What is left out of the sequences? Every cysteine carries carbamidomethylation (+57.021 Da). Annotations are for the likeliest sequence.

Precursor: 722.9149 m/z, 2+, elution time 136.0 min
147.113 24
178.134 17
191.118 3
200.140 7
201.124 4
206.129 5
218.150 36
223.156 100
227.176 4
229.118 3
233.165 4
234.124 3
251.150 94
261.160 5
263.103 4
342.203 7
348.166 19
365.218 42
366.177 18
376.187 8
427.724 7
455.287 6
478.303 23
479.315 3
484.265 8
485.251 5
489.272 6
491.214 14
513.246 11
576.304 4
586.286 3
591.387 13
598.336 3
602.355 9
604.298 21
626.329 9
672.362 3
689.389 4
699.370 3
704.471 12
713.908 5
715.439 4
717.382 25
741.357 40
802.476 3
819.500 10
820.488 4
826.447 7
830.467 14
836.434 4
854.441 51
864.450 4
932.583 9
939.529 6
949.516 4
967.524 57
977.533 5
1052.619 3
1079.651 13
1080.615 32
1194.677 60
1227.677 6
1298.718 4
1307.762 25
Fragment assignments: 223.156 a2, 251.150 b2, 1194.677 y10, 967.524 b8, 854.441 b7, 365.218 y3, 741.357 b6, 218.150 y2, 1080.615 b9, 1307.762 y11, 147.113 y1, 478.303 y4, 348.166 b3-H2O, 366.177 b3, 491.214 int. DFLD, 1079.651 y9, 591.387 y5, 704.471 y6, 513.246 b4, 819.500 y7, 626.329 b5, 932.583 y8, 376.187 int. LDF, 484.265 b8++, 200.140 y2-H2O, 342.203 int. LDI, 826.447 a7, 427.724 b7++, 1227.677 b10, 939.529 a8, 489.272 int. LDFL, 455.287 int. LDIL, 261.160 int. FL, 485.251 a4, 713.908 precursor-H2O++, 836.434 b7-H2O, 1298.718 b11, 949.516 b8-H2O, 227.176 int. IL, 233.165 int. FL-CO, 263.103 int. DF, 201.124 y2-NH3, 598.336 a5, 1052.619 a9, 229.118 int. LD, 802.476 y7-NH3
Peptide: HLDFLDILLFAK
Est. probability: 99%
Elemental formula: C71H109N15O17
Calculated mass: 1443.8126 Da
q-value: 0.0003
Precursor neutral mass: 1443.815 Da

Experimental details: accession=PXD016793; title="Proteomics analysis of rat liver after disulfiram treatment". The sample material stems from Rattus norvegicus. Recorded for this sample: strain: Sprague-Dawley; material: liver; treatment: none (standard diet alone); dose: 0 mg/kg body weight; medium: standard diet; time: 12 weeks. Protease for the digest: trypsin. Acquisition details: instrument Q Exactive, fragmentation HCD.